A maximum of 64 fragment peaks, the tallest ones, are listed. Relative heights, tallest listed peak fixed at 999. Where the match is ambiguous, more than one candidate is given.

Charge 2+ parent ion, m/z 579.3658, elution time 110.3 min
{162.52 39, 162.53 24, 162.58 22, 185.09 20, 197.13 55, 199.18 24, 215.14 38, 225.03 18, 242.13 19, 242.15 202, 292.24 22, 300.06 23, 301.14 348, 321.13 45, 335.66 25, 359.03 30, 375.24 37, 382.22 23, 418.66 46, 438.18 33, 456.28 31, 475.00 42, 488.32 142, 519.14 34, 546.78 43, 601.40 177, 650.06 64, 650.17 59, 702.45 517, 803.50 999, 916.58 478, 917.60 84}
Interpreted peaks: 375.24 is y3 +VTR, 488.32 is y4 +L, 601.40 is y5 +L, 702.45 is y6 +T, 803.50 is y7 +T, 916.58 is y8 +L, 242.15 is b3 +GAI, 456.28 is b5 +LT, 197.13 is internal LT-H2O, 215.14 is internal LT
Ranking:
1. GAILTTLLVTR [very high]
Mods: none
Theoretical neutral mass: 1156.7180 Da
Mass error: -0.8 ppm
Order not fixed by the main ion series: G1-I3, V9-R11

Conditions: Biological source: Carassius carassius. Sample details: material: brain; extract: phosphopeptides (TiO2 enrichment). The protease used was trypsin. Acquisition instrument: Q Exactive.